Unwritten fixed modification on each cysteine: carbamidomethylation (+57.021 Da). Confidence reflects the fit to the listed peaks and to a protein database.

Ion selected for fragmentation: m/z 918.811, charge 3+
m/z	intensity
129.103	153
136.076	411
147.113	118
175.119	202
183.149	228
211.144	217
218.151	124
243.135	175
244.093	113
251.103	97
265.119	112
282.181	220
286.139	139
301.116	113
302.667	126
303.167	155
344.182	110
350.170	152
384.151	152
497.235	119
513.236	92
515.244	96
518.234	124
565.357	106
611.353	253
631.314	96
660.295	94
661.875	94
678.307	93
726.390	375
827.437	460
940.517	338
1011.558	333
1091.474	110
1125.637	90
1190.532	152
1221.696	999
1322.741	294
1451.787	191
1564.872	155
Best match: IGDQTYYSYVLETPLALTGSHNLAK (confidence 0.99)
Elemental formula: C125H192N30O40
Calculated mass: 2753.3912 Da
Bonds covered: 14 of 24
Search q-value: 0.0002
Protein: PsbP C-terminal domain-containing protein (LOC100845273, I1HSL2)
Organism: Brachypodium distachyon
Measured neutral mass: 2753.411 Da
Order not shown by the fragments: I1-D3, Q4-T5, Y7-Y9, P14-L15, G19-L23
Ions assigned: 147.113 = y1 | 218.151 = y2 | 726.390 = y7 | 827.437 = y8 | 940.517 = y9 | 1011.558 = y10 | 1221.696 = y12 | 611.353 = y12++ | 1322.741 = y13 | 661.875 = y13++ | 1451.787 = y14 | 1564.872 = y15 | 286.139 = b3 | 515.244 = b5 | 678.307 = b6 | 1091.474 = b9 | 1190.532 = b10 | 129.103 = y1-H2O | 497.235 = b5-H2O | 660.295 = b6-H2O | 183.149 = int. PL-CO | 211.144 = int. PL | 243.135 = int. LE | 244.093 = int. DQ | 251.103 = int. YS | 265.119 = int. TY | 282.181 = int. PLA | 301.116 = int. GDQ | 344.182 = int. LET | 350.170 = int. SYV | 513.236 = int. YSYV | 136.076 = immonium Y

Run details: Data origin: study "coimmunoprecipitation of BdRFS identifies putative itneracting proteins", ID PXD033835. In terms of species, the sample is from Brachypodium distachyon. Recorded for this sample: material: leaf; health: healthy; extract: co-immunoprecipitation eluate, in-gel trypsin digest. Protease used: trypsin. For these measurements the instrument was Q Exactive HF and fragmentation was done by HCD.